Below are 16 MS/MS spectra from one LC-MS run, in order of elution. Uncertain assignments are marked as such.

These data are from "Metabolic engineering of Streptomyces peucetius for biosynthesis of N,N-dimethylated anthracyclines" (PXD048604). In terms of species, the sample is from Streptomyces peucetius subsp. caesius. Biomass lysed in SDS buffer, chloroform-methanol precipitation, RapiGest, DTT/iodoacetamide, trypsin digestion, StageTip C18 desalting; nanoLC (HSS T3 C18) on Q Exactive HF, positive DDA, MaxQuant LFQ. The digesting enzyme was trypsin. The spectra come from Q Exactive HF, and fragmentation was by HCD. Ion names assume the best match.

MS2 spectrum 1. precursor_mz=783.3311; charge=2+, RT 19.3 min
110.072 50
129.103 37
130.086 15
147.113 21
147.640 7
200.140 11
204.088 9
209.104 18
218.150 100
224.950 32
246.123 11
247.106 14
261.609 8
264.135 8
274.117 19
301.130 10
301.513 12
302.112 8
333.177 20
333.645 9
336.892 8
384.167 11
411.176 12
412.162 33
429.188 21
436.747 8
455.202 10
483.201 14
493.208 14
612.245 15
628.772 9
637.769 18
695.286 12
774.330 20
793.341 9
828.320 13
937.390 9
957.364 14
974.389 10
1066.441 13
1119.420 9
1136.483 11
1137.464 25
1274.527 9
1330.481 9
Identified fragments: none made
Potential peptides: unidentified
Precursor neutral mass: 1564.648 Da

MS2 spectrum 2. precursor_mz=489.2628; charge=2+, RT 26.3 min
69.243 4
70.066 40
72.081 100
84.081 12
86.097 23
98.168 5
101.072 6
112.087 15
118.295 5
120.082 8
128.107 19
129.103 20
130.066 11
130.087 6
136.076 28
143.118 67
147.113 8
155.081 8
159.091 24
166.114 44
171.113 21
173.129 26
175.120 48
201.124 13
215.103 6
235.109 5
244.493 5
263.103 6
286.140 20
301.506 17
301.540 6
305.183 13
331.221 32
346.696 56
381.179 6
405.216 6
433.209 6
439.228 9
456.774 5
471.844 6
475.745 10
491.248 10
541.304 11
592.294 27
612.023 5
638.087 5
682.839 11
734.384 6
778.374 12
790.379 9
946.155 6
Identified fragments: 72.081 [V immonium] | 112.087 [R-NH3 immonium] | 120.082 [F immonium] | 143.118 [a2] | 171.113 [b2] | 175.120 [y1] | 215.103 [internal VD] | 235.109 [internal DF-CO] | 263.103 [internal DF] | 286.140 [b3] | 331.221 [y2] | 346.696 [y5²⁺] | 405.216 [a4] | 433.209 [b4] | 790.379 [y6-NH3]
Potential peptides:
* AVDFVDRR	65%
Precursor neutral mass: 976.511 Da

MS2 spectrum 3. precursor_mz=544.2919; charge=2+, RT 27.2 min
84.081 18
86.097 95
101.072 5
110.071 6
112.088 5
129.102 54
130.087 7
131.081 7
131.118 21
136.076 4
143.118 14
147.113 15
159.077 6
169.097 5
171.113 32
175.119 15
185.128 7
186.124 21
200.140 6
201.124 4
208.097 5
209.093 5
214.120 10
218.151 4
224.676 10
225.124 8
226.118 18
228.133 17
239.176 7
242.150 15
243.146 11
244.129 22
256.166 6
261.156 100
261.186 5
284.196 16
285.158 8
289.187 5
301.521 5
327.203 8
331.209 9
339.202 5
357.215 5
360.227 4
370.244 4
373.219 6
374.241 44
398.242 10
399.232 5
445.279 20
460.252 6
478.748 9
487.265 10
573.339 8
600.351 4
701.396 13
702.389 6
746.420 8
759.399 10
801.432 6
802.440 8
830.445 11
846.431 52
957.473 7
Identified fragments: 86.097 [L/I immonium] | 101.072 [Q immonium] | 112.088 [R-NH3 immonium] | 175.119 [y1] | 225.124 [b2-NH3] | 242.150 [b2] | 331.209 [y3] | 460.252 [y4] | 478.748 [y9-H2O²⁺] | 573.339 [y5] | 759.399 [y7] | 846.431 [y8] | 957.473 [y9-NH3]
Potential peptides:
* LQSGEIEGVR	98%
Explained intensity: 27%
Bonds covered: 6 of 9
Precursor neutral mass: 1086.569 Da
Order not shown by the fragments: L1-Q2, G4-E5, G8-V9

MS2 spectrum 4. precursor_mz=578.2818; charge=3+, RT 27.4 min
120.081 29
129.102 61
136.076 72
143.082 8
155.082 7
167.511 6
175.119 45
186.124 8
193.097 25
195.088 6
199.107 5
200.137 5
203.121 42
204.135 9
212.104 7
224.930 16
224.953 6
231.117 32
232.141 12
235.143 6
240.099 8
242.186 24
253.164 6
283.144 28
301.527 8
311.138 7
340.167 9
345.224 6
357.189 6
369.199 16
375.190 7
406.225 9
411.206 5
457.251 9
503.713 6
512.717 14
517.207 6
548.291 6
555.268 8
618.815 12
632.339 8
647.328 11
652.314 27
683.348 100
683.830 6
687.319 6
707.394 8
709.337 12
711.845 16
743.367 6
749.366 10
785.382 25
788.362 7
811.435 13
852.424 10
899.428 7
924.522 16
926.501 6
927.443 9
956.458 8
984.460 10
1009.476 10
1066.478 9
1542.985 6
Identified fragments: none made
Potential peptides: none found
Precursor neutral mass: 1731.824 Da

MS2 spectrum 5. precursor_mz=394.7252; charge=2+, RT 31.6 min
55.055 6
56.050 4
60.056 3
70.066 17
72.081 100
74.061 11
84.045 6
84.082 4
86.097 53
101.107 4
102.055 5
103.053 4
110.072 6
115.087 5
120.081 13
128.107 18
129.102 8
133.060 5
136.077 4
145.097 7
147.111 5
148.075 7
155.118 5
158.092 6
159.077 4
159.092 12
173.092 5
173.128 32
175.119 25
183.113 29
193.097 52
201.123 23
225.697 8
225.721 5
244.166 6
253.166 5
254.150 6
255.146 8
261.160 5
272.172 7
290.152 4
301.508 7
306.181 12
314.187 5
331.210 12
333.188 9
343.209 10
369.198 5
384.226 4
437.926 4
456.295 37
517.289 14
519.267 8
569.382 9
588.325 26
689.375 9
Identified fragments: 72.081 [V immonium] | 74.061 [T immonium] | 145.097 [internal TA-CO] | 158.092 [y1-NH3] | 159.092 [W immonium] | 173.092 [internal TA] | 173.128 [a2] | 175.119 [y1] | 183.113 [b2-H2O] | 201.123 [b2] | 244.166 [a3] | 254.150 [b3-H2O] | 331.210 [y3] | 517.289 [y4] | 588.325 [y5] | 689.375 [y6]
Potential peptides:
* VTAWGVR	90%
Explained intensity: 45%
Bonds covered: 5 of 6
Precursor neutral mass: 787.436 Da
Order not shown by the fragments: G5-V6

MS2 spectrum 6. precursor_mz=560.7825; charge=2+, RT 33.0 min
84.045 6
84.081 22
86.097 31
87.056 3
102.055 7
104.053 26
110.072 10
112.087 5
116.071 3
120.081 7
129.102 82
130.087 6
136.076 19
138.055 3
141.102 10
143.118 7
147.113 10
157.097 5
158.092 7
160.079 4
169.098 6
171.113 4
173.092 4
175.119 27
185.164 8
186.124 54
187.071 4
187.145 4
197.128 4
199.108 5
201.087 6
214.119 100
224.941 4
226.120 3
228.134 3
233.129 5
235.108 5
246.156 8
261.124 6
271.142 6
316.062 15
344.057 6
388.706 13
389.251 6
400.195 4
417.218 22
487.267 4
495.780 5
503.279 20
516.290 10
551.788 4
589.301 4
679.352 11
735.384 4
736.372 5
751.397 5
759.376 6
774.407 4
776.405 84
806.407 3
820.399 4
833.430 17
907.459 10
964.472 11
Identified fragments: none made
Potential peptides: no reliable match
Precursor neutral mass: 1119.550 Da

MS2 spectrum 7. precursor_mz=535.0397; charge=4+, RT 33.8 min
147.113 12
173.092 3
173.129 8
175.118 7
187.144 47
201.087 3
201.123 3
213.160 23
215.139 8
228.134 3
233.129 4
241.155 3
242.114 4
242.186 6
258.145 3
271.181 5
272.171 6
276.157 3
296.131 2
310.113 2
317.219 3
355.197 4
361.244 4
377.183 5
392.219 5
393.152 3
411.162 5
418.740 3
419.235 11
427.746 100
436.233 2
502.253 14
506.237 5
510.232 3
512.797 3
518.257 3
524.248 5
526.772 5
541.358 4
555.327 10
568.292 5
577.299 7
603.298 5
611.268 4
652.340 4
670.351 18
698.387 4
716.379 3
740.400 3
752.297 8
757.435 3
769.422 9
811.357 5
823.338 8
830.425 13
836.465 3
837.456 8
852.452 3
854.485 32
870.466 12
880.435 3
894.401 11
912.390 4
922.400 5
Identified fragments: none made
Potential peptides: unknown
Precursor neutral mass: 2136.130 Da

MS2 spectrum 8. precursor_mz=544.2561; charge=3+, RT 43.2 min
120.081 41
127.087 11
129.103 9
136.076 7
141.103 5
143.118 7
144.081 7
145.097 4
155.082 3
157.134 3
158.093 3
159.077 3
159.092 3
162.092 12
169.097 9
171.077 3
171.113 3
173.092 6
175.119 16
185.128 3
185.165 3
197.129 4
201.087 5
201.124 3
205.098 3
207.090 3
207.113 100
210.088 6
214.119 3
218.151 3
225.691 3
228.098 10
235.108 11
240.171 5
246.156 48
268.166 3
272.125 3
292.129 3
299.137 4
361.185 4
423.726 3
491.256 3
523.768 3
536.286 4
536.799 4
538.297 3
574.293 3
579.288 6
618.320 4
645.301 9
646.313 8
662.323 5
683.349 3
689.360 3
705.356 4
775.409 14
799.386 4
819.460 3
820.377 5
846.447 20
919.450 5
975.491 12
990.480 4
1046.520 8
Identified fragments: none made
Potential peptides: unassigned
Precursor neutral mass: 1629.746 Da

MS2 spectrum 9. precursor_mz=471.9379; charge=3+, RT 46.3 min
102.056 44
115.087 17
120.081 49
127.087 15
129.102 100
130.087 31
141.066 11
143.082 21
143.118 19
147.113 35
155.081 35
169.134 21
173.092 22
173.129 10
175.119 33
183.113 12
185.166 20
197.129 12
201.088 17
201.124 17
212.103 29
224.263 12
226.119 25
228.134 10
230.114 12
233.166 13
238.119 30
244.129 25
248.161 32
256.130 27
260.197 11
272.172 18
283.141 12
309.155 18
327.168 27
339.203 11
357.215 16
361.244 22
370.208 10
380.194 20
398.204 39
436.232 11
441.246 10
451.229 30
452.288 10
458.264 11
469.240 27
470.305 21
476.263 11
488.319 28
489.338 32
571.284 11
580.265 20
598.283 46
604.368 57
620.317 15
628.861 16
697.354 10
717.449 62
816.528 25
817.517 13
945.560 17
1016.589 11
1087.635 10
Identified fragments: 102.056 [E immonium] | 115.087 [internal AA-CO] | 127.087 [a2] | 129.102 [y1-H2O] | 130.087 [y1-NH3] | 143.082 [internal AA] | 147.113 [y1] | 155.081 [b2] | 173.092 [internal TA] | 201.088 [internal AE] | 212.103 [internal GTA-H2O] | 228.134 [a3] | 230.114 [internal GTA] | 238.119 [b3-H2O] | 244.129 [internal DK] | 248.161 [y2] | 256.130 [b3] | 309.155 [b4-H2O] | 327.168 [b4] | 357.215 [internal LDK] | 361.244 [y3] | 370.208 [a5] | 380.194 [b5-H2O] | 398.204 [b5] | 441.246 [a6] | 451.229 [b6-H2O] | 458.264 [internal DKLT] | 469.240 [b6] | 489.338 [y4] | 580.265 [b7-H2O] | 598.283 [b7] | 604.368 [y5] | 697.354 [b8] | 717.449 [y6] | 816.528 [y7] | 945.560 [y8] | 1016.589 [y9] | 1087.635 [y10]
Potential peptides:
* PGTAAAEVLDKLTK	90%
Explained intensity: 70%
Bonds covered: 12 of 13
Precursor neutral mass: 1412.792 Da
Order not shown by the fragments: P1-G2

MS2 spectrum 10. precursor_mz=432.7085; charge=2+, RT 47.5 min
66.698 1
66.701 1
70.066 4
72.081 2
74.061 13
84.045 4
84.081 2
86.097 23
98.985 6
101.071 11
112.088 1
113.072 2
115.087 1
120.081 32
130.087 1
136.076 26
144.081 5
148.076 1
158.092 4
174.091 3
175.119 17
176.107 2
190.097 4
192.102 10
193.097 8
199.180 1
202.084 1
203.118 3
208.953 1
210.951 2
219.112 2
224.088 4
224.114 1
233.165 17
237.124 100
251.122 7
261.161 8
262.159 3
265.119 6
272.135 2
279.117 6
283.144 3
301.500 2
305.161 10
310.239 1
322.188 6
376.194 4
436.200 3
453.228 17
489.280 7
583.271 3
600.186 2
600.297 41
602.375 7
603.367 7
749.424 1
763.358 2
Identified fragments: none made
Potential peptides: unknown
Precursor neutral mass: 863.402 Da

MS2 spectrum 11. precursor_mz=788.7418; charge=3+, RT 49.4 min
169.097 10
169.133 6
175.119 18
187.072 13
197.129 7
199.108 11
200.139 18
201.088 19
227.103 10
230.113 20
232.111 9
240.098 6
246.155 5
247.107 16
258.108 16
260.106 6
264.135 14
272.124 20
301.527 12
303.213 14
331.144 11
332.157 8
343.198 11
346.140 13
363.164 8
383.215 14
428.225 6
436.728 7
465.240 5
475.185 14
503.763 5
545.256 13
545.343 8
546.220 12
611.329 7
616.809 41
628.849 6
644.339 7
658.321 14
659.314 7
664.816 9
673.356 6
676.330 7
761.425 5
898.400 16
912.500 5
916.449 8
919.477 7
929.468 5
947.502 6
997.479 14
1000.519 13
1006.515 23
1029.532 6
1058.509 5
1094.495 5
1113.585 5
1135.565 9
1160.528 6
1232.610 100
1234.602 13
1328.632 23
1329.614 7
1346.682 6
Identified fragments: none made
Potential peptides: no reliable match
Precursor neutral mass: 2363.204 Da

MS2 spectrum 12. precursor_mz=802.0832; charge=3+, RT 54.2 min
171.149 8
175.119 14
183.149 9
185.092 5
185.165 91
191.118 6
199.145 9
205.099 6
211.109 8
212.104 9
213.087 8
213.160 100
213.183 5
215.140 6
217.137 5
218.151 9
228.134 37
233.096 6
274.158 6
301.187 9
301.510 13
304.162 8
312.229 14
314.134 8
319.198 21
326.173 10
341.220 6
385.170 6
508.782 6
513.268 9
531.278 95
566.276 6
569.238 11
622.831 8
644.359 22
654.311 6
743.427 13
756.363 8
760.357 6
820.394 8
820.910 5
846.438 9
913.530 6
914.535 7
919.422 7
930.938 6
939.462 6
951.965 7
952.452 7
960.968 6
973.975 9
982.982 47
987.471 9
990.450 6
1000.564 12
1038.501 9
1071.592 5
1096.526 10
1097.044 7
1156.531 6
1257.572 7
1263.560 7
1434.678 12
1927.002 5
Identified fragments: none made
Potential peptides: unknown
Precursor neutral mass: 2403.228 Da

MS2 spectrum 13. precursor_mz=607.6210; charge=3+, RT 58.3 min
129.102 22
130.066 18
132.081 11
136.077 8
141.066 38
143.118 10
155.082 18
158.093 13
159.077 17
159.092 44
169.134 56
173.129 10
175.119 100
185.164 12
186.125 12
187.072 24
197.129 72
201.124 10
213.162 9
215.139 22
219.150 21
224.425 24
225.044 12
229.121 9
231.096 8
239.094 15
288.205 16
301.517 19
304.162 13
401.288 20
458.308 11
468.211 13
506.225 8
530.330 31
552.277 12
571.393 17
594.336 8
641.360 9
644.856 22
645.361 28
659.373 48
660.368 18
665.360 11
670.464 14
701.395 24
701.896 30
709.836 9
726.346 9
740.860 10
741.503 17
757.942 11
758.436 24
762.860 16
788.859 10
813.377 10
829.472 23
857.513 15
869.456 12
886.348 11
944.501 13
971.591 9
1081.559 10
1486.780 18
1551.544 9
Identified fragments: none made
Potential peptides: no peptide assigned
Precursor neutral mass: 1819.841 Da

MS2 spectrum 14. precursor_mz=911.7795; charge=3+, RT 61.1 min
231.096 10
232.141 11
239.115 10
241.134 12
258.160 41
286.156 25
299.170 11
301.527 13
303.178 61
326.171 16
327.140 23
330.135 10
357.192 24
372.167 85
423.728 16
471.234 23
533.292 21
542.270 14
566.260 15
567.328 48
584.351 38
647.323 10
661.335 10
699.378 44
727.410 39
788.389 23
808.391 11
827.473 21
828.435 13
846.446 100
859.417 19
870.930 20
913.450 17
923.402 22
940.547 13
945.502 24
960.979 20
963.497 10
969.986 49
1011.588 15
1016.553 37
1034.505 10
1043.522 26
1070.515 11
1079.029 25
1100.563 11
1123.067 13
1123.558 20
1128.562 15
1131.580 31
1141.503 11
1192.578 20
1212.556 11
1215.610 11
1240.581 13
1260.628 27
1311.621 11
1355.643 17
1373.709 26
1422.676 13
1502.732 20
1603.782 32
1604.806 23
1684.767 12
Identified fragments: none made
Potential peptides: no confident match
Precursor neutral mass: 2732.317 Da

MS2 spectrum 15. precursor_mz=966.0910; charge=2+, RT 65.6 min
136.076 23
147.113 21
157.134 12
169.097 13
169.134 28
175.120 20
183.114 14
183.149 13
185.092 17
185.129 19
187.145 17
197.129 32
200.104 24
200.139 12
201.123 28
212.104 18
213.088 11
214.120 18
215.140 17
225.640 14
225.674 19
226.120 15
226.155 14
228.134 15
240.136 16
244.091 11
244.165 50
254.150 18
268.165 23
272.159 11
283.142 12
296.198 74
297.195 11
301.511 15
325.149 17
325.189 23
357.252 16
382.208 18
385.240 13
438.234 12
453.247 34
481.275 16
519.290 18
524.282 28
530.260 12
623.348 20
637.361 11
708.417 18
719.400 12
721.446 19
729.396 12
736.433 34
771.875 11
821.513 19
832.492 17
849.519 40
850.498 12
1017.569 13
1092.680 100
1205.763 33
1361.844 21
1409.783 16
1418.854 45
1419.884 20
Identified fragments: none made
Potential peptides: no reliable match
Precursor neutral mass: 1930.167 Da

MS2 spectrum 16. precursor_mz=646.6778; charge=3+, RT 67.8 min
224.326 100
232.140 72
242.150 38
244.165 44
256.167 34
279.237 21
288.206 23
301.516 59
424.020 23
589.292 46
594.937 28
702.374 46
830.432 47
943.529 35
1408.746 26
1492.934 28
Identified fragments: 232.140 [y2] | 589.292 [y5] | 702.374 [y6] | 830.432 [y7] | 943.529 [y8]
Potential peptides:
* AHPDIFNSLLQILEDGR	90%
Explained intensity: 37%
Bonds covered: 5 of 16
Source protein: ATP-dependent Clp protease ATP-binding subunit (OGH68_20580, A0ABY6ICN5)
Precursor neutral mass: 1937.012 Da
Order not shown by the fragments: A1-L9, L13-D15, G16-R17